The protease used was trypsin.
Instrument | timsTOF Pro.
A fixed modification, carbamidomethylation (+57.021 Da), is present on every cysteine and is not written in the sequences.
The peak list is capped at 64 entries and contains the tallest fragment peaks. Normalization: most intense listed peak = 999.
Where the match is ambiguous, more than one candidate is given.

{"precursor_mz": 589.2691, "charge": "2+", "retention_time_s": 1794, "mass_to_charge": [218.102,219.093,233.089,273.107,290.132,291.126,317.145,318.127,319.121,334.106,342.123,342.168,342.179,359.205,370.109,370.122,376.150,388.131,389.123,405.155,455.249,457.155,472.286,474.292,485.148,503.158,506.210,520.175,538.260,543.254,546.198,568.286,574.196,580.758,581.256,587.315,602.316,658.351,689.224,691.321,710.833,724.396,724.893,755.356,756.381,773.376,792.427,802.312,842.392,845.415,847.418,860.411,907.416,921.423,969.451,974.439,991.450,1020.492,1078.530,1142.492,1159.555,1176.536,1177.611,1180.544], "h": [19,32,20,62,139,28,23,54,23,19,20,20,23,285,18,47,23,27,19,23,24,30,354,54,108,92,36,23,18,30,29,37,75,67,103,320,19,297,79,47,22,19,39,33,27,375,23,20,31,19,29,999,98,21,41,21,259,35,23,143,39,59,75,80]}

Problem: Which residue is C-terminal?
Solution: Arginine, i.e. R.

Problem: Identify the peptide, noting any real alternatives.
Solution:
1. WMSDADLPSR - 0.99

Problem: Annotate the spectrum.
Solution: a(2) = 290.132 | b(2) = 318.127 | int(MSD) = 334.106 | y(3)-NH3 = 342.179 | y(3) = 359.205 | b(3) = 405.155 | y(4) = 472.286 | prec-NH3²⁺ = 580.758 | y(5) = 587.315 | y(6) = 658.351 | y(7) = 773.376 | y(8)-H2O = 842.392 | y(8) = 860.411 | y(9) = 991.450

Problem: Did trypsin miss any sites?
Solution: No.

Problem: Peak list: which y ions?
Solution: y3, y4, y5, y6, y7, y8 and y9.

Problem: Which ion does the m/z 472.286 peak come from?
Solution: m/z 472.286 is assigned as y(4), that is, the last 4 residues (LPSR), charge 1+.